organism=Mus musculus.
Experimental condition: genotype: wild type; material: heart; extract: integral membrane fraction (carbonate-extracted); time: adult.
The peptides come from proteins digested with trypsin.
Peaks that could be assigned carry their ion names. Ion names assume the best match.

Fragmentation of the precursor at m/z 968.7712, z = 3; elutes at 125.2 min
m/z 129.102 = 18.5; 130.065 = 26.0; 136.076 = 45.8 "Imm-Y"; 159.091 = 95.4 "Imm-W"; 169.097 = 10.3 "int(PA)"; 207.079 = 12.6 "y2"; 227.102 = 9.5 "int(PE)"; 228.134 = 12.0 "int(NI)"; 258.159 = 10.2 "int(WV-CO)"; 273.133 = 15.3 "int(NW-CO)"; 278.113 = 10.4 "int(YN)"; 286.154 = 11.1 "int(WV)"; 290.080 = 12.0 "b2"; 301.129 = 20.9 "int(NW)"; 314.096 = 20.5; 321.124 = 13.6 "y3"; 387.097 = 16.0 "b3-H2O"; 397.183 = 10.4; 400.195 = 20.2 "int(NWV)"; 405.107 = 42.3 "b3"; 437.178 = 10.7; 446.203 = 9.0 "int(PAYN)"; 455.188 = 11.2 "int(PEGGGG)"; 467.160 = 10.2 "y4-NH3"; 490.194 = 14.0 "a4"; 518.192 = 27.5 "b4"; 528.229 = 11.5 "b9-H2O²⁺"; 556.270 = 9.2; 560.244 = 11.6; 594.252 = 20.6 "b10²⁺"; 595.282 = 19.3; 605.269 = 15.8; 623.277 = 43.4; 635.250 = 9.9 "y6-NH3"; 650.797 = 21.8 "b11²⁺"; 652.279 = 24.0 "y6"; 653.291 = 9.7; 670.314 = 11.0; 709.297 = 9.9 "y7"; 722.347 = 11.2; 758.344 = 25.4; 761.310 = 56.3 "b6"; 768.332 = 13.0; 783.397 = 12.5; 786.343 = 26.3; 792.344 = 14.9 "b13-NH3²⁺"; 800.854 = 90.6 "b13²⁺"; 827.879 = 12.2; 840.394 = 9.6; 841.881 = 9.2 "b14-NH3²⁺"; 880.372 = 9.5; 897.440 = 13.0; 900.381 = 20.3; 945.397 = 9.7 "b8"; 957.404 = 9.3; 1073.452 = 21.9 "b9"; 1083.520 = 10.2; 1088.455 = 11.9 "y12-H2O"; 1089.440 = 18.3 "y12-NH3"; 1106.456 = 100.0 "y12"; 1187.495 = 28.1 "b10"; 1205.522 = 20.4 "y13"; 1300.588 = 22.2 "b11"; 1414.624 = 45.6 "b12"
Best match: (+27.99)-TC(+57.02)DIKDPSQNINWVVPEGGGGPAYNGM (prob. 0.80); alternatively T(+27.99)C(+57.02)DIKDPSQNINWVVPEGGGGPAYNGM (prob. 0.10)
These differ only in where the modification sits.
Protein: Electron transfer flavoprotein-ubiquinone oxidoreductase, mitochondrial (Etfdh, Q921G7)
Protein positions: 590-616
Protein's organism: Mus musculus